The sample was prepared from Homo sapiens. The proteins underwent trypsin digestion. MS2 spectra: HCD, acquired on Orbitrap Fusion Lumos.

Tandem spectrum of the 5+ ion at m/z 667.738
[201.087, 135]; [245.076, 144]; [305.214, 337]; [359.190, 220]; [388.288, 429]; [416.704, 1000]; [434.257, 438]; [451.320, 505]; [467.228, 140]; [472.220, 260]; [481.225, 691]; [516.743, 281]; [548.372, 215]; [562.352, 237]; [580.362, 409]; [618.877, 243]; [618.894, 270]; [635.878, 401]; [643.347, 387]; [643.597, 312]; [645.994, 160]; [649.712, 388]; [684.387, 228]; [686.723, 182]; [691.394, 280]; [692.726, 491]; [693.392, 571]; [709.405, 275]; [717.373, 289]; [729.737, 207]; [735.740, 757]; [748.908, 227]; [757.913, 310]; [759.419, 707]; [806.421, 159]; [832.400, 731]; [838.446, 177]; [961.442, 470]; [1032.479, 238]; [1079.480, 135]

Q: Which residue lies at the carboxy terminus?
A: That is lysine (K).

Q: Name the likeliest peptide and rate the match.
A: [+304.2071]-EVS[+79.9663]DDEAEEK[+304.2071]EDK[+304.2071]EEEK[+304.2071]
Chance of being right: 0.99

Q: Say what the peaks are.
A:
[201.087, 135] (int. EA); [245.076, 144] (int. DE); [305.214, 337] (whole tag); [359.190, 220] (n/a); [388.288, 429] (n/a); [416.704, 1000] (n/a); [434.257, 438] (b1); [451.320, 505] (y1); [467.228, 140] (n/a); [472.220, 260] (n/a); [481.225, 691] (n/a); [516.743, 281] (n/a); [548.372, 215] (n/a); [562.352, 237] (y2-H2O); [580.362, 409] (y2); [618.877, 243] (n/a); [618.894, 270] (n/a); [635.878, 401] (y5 2+); [643.347, 387] (n/a); [643.597, 312] (n/a); [645.994, 160] (n/a); [649.712, 388] (y8 3+); [684.387, 228] (y6-H2O 2+); [686.723, 182] (n/a); [691.394, 280] (y3-H2O); [692.726, 491] (y9 3+); [693.392, 571] (y6 2+); [709.405, 275] (y3); [717.373, 289] (b4-H3PO4); [729.737, 207] (n/a); [735.740, 757] (y10 3+); [748.908, 227] (y7-H2O 2+); [757.913, 310] (y7 2+); [759.419, 707] (y11 3+); [806.421, 159] (int. EK[+304.2071]ED); [832.400, 731] (b5-H3PO4); [838.446, 177] (y4); [961.442, 470] (b6-H3PO4); [1032.479, 238] (b7-H3PO4); [1079.480, 135] (n/a)

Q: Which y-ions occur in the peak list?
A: y1, y2, y3, y4, y5, y6, y7, y8, y9, y10 and y11.

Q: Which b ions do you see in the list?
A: b1.

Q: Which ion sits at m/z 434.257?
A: m/z 434.257 is due to b1, that is, the first residue (E), charge 1+.

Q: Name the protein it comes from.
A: Heat shock protein HSP 90-alpha (HSP90AA1, P07900), residues 229 to 245.